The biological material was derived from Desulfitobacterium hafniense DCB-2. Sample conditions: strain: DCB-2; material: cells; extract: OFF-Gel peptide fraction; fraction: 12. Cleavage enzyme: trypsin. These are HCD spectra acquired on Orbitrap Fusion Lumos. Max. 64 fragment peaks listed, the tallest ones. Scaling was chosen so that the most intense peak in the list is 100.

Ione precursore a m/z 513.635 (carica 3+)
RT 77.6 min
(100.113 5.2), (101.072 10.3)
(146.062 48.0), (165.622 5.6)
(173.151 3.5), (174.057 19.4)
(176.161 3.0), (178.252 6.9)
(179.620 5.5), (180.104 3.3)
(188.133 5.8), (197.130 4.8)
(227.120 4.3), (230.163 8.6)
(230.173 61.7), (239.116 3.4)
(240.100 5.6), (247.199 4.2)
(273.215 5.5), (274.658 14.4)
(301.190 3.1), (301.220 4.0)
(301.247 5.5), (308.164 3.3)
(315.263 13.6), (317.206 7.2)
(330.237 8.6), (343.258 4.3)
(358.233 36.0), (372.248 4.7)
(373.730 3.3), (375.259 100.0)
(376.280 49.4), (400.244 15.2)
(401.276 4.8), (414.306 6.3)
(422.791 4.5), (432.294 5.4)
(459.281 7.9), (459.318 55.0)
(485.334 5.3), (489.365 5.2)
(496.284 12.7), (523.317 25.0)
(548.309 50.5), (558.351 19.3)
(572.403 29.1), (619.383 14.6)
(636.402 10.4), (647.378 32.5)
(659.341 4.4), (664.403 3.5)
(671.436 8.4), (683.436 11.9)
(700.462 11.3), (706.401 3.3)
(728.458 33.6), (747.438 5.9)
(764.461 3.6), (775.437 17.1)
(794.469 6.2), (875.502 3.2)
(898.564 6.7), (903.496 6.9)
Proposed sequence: [TMT6plex]-QW[Trp->Kynurenin]VQQLM[Oxidation]K[TMT6plex]
Confidence in the match: 90%
PTMs: a TMT 6/10/11-plex tag on the N-terminus, oxidation to kynurenine on W2, oxidation on M7 and a TMT 6/10/11-plex tag on K8; Formula: C63[13C]8H117N15[15N]2O18S; Calculated mass: 1537.8692 Da; Matched intensity: 48%; Backbone bonds with an ion: 7 of 7; Taxon: Desulfitobacterium hafniense; Neutral mass: 1537.883 Da; Order not shown by the fragments: none
Fragment ions:
y1: 376.280
y2: 523.317
y3: 636.402
y4: 764.461
b1: 358.233
b2: 548.309
b3: 647.378
b4: 775.437
b5: 903.496
y2-CH4SO: 459.318
y3-CH4SO: 572.403
y4-CH4SO: 700.462
y4-NH3: 747.438
y5-NH3: 875.502
a1: 330.237
a3: 619.383
imm. Q: 101.072
intact tag: 230.173